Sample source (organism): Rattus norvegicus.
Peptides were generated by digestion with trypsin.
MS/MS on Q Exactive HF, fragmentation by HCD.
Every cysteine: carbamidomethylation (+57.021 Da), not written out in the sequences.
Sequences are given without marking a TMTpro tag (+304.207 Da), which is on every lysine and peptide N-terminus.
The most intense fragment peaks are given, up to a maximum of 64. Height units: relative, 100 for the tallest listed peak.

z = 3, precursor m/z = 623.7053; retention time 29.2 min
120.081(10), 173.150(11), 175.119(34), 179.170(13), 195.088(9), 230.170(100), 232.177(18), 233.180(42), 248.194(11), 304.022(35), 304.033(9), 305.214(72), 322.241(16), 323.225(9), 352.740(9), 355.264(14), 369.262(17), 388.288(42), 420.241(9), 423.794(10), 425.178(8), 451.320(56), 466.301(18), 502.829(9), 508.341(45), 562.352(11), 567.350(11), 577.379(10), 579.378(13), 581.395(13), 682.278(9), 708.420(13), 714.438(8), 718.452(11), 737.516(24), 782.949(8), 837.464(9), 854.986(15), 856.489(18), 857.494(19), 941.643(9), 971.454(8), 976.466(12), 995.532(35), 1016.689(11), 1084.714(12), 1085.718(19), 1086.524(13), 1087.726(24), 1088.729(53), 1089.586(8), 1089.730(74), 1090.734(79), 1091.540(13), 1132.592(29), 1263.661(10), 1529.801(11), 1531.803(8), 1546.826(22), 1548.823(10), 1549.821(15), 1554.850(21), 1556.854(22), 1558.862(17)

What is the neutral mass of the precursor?
1868.094 Da, i.e. (m/z − 1.00728) × 3.

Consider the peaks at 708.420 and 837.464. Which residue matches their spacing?
For a gap of 129.044, the match is glutamate (E), with residue mass 129.043.

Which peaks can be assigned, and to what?
y1 +K 451.320
y2 +Q 579.378
y3 +E 708.420
y4 +E 837.464
y6 +GT 995.532
y7 +H 1132.592
b1 +K 737.516
b1^2 369.262
b3^2 +HG 466.301
y2-NH3 562.352
tag ion 305.214

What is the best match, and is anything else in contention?
KHGTEEQK
Match confidence: almost certain

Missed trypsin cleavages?
1; cleavage was missed after K1.

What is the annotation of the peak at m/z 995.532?
The peak at m/z 995.532 is the ion y6, which here means the last 6 residues (GTEEQK), charge 1+.